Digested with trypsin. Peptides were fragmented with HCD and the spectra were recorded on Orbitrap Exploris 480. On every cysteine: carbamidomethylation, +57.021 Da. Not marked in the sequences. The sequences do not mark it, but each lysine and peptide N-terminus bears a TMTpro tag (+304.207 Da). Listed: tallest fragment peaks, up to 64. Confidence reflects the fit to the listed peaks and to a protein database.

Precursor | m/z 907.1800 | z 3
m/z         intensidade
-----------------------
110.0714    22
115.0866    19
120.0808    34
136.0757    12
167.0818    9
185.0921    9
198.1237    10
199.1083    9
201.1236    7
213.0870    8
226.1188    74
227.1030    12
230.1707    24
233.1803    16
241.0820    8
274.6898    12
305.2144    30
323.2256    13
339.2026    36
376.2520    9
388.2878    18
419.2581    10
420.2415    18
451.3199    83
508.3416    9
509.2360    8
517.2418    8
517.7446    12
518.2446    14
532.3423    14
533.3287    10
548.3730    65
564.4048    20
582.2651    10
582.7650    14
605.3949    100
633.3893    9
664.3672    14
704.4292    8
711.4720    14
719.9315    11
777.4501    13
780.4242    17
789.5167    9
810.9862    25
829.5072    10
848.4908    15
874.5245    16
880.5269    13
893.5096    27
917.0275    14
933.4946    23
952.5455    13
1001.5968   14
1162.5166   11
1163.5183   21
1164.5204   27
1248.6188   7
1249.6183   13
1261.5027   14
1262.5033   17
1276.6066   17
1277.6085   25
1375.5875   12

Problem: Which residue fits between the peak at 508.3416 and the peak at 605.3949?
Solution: The interval measures 97.0533 and matches proline (P), residue mass 97.0528.

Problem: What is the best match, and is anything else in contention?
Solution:
1. DIMLATGKLS[+79.9663]PDAIPGK [0.98]

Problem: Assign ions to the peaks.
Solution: {"y(1)": 451.3199, "y(2)": 508.3416, "y(3)": 605.3949, "y(5)": 789.5167, "y(7)": 1001.5968, "b(1)": 420.2415, "b(2)": 533.3287, "b(3)": 664.3672, "b(4)": 777.4501, "b(5)": 848.4908, "b(8) 2+": 719.9315, "b(10)-H3PO4 2+": 810.9862, "b(12)-H3PO4 2+": 917.0275, "b(13)-H3PO4 2+": 952.5455, "parent-H3PO4 3+": 874.5245, "int AIPG": 339.2026, "whole tag": 305.2144}

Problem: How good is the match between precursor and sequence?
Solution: Calc. m/z 907.1810, error -1.1 ppm.

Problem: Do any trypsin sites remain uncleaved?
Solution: 1, located after K8.

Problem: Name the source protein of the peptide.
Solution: Fatty acid synthase (FASN, P49327), residues 1575 to 1591.

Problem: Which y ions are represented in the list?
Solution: y1, y2, y3, y5 and y7.